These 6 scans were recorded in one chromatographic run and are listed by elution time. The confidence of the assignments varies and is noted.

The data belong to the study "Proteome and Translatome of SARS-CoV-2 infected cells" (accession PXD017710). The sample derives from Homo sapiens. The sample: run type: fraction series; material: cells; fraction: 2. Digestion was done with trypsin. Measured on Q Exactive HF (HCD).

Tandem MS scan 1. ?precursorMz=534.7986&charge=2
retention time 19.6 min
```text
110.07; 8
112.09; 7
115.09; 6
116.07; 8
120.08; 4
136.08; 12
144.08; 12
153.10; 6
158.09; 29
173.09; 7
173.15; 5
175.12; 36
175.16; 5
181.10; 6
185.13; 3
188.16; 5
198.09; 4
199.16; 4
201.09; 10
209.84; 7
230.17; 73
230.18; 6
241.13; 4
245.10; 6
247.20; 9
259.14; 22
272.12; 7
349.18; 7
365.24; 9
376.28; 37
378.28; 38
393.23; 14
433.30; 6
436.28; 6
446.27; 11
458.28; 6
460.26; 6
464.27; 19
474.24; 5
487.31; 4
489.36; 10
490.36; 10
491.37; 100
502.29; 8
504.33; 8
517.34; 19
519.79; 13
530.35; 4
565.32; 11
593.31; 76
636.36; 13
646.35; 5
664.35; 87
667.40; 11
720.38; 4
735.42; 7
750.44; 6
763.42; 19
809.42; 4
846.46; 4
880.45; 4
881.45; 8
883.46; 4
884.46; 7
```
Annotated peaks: no ion series assigned
Ranked matches: unidentified
Measured neutral mass: 1067.583 Da

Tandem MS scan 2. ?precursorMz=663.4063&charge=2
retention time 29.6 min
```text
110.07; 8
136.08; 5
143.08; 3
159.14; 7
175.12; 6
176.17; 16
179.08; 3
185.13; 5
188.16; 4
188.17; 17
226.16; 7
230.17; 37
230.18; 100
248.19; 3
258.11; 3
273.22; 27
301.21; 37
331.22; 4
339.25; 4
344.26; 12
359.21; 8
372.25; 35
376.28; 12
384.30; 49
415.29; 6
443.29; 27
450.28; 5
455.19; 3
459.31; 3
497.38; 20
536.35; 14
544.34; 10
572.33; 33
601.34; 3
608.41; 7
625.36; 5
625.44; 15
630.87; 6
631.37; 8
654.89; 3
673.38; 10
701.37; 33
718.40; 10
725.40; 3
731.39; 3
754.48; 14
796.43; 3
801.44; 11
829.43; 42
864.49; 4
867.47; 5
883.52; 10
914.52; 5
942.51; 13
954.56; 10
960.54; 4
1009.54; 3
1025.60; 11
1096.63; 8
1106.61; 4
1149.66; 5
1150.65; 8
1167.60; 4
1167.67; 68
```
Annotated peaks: no ion series assigned
Ranked matches: not identified
Measured neutral mass: 1324.798 Da

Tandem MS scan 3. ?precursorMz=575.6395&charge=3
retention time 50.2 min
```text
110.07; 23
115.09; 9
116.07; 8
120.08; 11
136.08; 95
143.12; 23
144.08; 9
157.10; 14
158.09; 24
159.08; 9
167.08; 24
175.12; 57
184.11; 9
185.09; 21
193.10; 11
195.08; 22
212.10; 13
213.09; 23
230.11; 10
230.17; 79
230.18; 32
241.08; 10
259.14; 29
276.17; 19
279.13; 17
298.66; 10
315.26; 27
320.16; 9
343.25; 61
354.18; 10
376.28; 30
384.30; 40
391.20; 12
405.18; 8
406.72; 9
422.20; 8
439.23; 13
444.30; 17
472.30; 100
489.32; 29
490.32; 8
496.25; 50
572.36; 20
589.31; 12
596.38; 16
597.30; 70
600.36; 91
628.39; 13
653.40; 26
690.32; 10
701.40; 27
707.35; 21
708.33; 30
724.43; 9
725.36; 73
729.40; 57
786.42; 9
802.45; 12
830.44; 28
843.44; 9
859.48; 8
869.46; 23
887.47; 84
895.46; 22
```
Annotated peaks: no ion series assigned
Ranked matches: none found
Measured neutral mass: 1723.897 Da

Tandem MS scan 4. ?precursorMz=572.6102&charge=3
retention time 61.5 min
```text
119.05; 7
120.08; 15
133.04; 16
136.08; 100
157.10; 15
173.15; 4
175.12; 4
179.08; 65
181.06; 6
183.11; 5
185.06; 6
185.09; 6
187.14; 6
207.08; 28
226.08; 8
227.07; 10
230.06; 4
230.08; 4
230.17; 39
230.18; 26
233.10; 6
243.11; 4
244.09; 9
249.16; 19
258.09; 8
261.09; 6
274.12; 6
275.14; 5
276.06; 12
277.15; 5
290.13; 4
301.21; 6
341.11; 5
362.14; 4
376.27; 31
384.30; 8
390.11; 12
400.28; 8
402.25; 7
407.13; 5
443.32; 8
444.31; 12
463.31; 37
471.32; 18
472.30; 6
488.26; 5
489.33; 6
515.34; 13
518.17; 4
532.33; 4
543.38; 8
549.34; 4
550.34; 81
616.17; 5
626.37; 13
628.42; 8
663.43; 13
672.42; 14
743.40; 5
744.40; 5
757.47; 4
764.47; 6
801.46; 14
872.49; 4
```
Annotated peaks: no ion series assigned
Ranked matches: not identified
Measured neutral mass: 1714.809 Da

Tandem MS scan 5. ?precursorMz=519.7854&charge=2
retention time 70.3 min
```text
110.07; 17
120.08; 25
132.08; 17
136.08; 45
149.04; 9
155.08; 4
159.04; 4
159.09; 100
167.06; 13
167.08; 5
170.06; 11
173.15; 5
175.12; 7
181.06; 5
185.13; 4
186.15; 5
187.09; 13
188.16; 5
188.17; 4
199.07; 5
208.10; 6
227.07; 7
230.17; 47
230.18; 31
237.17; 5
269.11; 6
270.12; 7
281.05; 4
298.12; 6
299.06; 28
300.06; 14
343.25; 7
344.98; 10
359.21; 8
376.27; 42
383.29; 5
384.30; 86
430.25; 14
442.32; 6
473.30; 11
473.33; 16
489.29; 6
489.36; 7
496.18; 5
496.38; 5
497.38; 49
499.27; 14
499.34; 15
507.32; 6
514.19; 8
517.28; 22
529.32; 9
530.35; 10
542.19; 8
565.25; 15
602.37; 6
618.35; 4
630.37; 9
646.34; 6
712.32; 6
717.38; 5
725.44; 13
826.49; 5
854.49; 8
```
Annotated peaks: no ion series assigned
Ranked matches: no peptide assigned
Measured neutral mass: 1037.556 Da

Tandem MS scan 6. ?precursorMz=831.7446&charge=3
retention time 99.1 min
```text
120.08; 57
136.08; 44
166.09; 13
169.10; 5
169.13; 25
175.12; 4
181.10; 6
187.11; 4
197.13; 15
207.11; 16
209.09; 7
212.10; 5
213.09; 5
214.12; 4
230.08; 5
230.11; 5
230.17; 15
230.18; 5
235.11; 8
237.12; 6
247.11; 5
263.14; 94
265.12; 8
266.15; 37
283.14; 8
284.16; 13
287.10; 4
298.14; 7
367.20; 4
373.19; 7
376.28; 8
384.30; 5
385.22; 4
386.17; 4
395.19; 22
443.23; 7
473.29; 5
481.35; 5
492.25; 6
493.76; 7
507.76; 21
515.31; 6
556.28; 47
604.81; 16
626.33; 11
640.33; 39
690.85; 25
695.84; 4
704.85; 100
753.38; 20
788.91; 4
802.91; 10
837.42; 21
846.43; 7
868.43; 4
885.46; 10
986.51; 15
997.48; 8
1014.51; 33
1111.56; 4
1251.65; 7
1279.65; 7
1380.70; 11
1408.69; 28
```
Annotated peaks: no ion series assigned
Ranked matches: unassigned
Measured neutral mass: 2492.212 Da